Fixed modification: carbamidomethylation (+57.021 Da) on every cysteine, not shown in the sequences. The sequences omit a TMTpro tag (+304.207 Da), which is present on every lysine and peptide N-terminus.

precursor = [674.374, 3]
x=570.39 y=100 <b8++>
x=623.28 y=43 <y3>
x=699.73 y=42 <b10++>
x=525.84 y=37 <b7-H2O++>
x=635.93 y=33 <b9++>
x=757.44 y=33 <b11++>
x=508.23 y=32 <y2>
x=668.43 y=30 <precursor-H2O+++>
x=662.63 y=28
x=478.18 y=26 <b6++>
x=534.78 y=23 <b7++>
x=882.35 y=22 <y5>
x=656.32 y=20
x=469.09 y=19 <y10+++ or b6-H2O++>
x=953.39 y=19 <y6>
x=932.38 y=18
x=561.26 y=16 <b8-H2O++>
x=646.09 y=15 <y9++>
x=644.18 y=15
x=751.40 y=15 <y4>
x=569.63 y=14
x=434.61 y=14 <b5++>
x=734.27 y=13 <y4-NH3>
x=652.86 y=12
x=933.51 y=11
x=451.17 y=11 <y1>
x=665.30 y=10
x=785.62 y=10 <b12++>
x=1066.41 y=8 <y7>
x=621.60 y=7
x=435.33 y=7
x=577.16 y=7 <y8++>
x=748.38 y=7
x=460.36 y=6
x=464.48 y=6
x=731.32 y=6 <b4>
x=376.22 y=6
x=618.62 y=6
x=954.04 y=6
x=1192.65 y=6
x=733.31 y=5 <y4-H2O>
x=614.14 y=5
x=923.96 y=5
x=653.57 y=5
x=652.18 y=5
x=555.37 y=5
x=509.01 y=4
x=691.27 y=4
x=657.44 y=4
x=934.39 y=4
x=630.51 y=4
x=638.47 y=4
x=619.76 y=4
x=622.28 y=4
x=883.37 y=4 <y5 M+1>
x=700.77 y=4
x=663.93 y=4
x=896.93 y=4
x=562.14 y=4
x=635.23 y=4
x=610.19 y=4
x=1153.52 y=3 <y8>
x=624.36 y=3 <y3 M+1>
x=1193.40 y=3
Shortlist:
1. AQINHSIAMQN[+0.9840]GK (very high, 99%)
Modifications: deamidation on N11; Cleavages seen: 9 of 12; Stretches of unproven order: A1-N4

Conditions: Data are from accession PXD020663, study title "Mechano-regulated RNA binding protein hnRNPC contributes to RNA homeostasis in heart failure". The sample analysed here came from Homo sapiens. Proteins were digested with trypsin. Acquisition: CID on Orbitrap Fusion Lumos. Expect fragment mass errors of up to 0.5 m/z.